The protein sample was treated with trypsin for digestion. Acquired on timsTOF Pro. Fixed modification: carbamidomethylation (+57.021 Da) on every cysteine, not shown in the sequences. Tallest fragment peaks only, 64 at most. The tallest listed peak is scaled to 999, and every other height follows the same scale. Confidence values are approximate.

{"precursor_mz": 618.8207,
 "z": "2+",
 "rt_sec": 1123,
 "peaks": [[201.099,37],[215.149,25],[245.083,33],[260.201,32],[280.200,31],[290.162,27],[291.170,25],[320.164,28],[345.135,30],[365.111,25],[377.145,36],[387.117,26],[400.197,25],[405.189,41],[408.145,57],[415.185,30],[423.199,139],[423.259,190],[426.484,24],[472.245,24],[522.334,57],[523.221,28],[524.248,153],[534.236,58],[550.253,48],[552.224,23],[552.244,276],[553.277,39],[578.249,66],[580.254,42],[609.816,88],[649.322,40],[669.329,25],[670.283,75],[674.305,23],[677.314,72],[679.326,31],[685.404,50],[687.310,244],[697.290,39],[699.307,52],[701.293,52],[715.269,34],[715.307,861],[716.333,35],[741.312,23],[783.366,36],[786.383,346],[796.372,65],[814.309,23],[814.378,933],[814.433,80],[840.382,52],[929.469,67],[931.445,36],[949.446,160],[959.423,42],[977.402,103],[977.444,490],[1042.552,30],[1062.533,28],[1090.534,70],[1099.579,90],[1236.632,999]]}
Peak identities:
260.201,y2+ +IK
423.259,y3+ +Y
522.334,y4+ +V
685.404,y5+ +Y
814.433,y6+ +E
929.469,y7+ +D
1042.552,y8+ +I
1099.579,y9+ +G
423.199,b4+
552.244,b5+ +E
715.307,b6+ +Y
814.378,b7+ +V
977.444,b8+ +Y
1090.534,b9+ +I
290.162,b3-H2O+
405.189,b4-H2O+
534.236,b5-H2O+
697.290,b6-H2O+
796.372,b7-H2O+
959.423,b8-H2O+
524.248,a5+
687.310,a6+
786.383,a7+
949.446,a8+
1062.533,a9+
609.816,prec-H2O++
1236.632,prec+
408.145,internal DEY
415.185,internal GIDE
Proposed peptides:
  HGIDEYVYIK (confidence 99%)
PTMs: none
Chemical formula: C58H85N13O17
Precursor mass error: +6.6 ppm
Bonds covered: 9 of 9
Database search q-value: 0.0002
Observed mass: 1235.627 Da
Stretches of unproven order: none